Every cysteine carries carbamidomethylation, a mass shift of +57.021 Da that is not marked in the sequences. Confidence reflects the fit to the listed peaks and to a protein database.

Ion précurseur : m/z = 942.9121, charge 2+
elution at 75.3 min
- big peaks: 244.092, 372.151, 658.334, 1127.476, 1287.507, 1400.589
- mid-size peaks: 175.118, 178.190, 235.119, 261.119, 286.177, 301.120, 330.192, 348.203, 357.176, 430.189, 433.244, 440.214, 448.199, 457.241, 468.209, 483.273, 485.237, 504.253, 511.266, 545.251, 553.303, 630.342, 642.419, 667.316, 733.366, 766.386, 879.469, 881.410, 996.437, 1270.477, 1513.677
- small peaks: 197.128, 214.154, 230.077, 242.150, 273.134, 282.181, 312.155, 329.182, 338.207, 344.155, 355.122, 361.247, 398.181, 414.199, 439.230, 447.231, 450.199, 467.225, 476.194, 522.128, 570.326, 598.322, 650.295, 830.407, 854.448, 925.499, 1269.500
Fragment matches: 175.118 (y1), 214.154 (internal-QI-CO), 242.150 (internal-QI), 244.092 (b3), 344.155 (a4), 355.122 (b4-NH3), 357.176 (internal-DQI), 372.151 (b4), 414.199 (internal-GDQI), 447.231 (y4), 457.241 (a5), 467.225 (b5-H2O), 468.209 (b5-NH3), 485.237 (b5), 504.253 (y5), 522.128 (internal-CMDD), 570.326 (a6), 598.322 (b6), 650.295 (y6-NH3), 667.316 (y6), 766.386 (y7), 881.410 (y8), 996.437 (y9), 1127.476 (y10), 1269.500 (y11-H2O), 1270.477 (y11-NH3), 1287.507 (y11), 1400.589 (y12), 1513.677 (y13)
Assignment: AGDQIICMDDVYGGTNR 0.99
PTMs: only the fixed ones
Elemental formula: C76H121N23O29S2
Calculated monoisotopic mass: 1883.8142 Da
Share of listed intensity explained: 66%
Backbone bonds with an ion: 12 of 16
Precursor neutral mass: 1883.810 Da
Order not fixed by the main ion series: A1-D3, G14-N16

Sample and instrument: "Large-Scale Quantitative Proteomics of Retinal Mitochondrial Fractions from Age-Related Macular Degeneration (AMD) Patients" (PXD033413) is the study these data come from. This one is from Homo sapiens. Experimental condition: material: retinal pigment epithelium, organelle-enriched fraction; clinical group: early AMD (Minnesota Grading System stage 2). Proteins were proteolysed with trypsin. The data come from Orbitrap Fusion Lumos.